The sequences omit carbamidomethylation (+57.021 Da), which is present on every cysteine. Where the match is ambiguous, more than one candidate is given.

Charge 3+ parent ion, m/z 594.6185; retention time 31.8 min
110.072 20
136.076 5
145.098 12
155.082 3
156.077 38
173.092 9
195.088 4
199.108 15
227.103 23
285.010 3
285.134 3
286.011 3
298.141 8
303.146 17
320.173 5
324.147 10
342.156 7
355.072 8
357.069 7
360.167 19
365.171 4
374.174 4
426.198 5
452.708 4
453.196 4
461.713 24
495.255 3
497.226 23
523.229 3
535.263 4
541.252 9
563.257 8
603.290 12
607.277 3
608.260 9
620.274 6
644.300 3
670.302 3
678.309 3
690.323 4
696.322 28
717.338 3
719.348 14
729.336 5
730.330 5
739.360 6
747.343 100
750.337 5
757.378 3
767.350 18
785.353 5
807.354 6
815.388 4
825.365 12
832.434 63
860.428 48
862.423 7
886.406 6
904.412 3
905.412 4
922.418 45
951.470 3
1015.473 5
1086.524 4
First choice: YRGPESGLPEAQHGFH 99%
Mods: none
Calculated monoisotopic mass: 1780.8281 Da
Error: +3.1 ppm
Species: Homo sapiens
Measured neutral mass: 1780.834 Da
Fragment annotation: 110.072 (immonium H); 136.076 (immonium Y); 155.082 (internal GP); 156.077 (y1); 195.088 (internal HG); 199.108 (internal PE-CO); 227.103 (internal PE); 285.134 (y2-H2O); 298.141 (internal PEA); 303.146 (y2); 320.173 (b2); 342.156 (y3-H2O); 360.167 (y3); 365.171 (b7-H2O(2+)); 374.174 (b7(2+)); 426.198 (internal PEAQ); 452.708 (y8-H2O(2+)); 453.196 (y8-NH3(2+)); 461.713 (y8(2+)); 497.226 (y4); 563.257 (internal PEAQH); 603.290 (b5); 608.260 (y5-NH3); 690.323 (b6); 696.322 (y6); 719.348 (a7); 729.336 (b7-H2O); 747.343 (b7); 807.354 (y7-H2O); 825.365 (y7); 832.434 (a8); 860.428 (b8); 904.412 (y8-H2O); 922.418 (y8); 1086.524 (b10)

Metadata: The sample is from Homo sapiens. The fragmentation method was HCD.